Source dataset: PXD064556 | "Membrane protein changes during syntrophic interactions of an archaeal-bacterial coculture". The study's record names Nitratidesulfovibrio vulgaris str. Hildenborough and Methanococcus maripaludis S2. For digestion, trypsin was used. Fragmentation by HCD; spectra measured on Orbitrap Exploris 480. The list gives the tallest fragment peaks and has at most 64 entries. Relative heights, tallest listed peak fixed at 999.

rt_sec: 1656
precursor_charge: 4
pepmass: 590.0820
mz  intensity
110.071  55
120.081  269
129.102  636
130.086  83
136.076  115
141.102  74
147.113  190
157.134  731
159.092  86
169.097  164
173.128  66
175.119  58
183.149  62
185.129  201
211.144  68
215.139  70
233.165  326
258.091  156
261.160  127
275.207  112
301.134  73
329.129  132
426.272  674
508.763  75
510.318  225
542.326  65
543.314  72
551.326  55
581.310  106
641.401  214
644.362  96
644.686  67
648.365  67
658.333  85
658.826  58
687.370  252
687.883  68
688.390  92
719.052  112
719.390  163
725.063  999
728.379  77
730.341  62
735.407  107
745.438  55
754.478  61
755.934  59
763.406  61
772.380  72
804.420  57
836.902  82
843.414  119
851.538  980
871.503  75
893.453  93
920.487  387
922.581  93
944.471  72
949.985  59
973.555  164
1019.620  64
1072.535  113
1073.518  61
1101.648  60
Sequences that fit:
1. AILEDRESITQKDLDEIIKK 90%
Elemental formula: C102H177N27O36
Precursor error: +5.9 ppm
Bonds covered: 8 of 19
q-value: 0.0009
Species: Methanococcus maripaludis
Neutral mass: 2356.299 Da
Order not shown by the fragments: A1-I2, D5-Q11, D13-L14, D15-I18
Annotated peaks: y1+ = 147.113 | y2+ = 275.207 | y6+ = 745.438 | y8+ = 973.555 | y9+ = 1101.648 | y9++ = 551.326 | y16+++ = 644.362 | y17+++ = 687.370 | y18+++ = 725.063 | b2+ = 185.129 | y1-H2O+ = 129.102 | y1-NH3+ = 130.086 | y9-H2O++ = 542.326 | a2+ = 157.134